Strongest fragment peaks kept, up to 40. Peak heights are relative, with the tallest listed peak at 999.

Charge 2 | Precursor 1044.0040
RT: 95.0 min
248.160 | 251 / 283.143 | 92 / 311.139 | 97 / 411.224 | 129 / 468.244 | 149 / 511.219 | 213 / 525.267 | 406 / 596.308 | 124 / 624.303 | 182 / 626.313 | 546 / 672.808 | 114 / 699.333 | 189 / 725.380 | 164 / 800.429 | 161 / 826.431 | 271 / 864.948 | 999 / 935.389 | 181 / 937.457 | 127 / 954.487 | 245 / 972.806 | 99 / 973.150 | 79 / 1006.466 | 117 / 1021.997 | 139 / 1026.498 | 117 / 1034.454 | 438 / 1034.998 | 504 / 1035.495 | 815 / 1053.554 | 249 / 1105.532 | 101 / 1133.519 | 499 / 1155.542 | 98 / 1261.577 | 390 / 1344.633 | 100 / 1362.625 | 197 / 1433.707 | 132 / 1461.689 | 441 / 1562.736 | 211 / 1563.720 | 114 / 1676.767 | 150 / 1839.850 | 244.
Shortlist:
1. [Formyl]-AGSDERYQVVQTVTGGYTK, probability 45%
2. AGS[Formyl]DERYQVVQTVTGGYTK, probability 40%
Protein: Glucan-binding YG repeat protein (ABID13_002364, A0ABV2FXG7) | Residues: 466-484 | Protein's organism: Enterocloster citroniae | Observed mass: 2085.993 Da
Explained peaks, assuming the first: y2 (248.160), y3 (411.224), y4 (468.244), y5 (525.267), y6 (626.313), y7 (725.380), y8 (826.431), y9 (954.487), y10 (1053.554), y14²⁺ (800.429), y15²⁺ (864.948), b8 (935.389), b9 (1034.454), b10 (1133.519), b11 (1261.577), b12 (1362.625), b13 (1461.689), b14 (1562.736), b16 (1676.767), b17 (1839.850), y9-NH3 (937.457), b12-H2O²⁺ (672.808), a13 (1433.707), prec-H2O²⁺ (1034.998), prec-NH3²⁺ (1035.495)

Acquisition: The sample: material: cell lysate; treatment: vehicle (DMSO); time: 4 h. Digestion enzyme: trypsin. The peptides were measured on Orbitrap Fusion.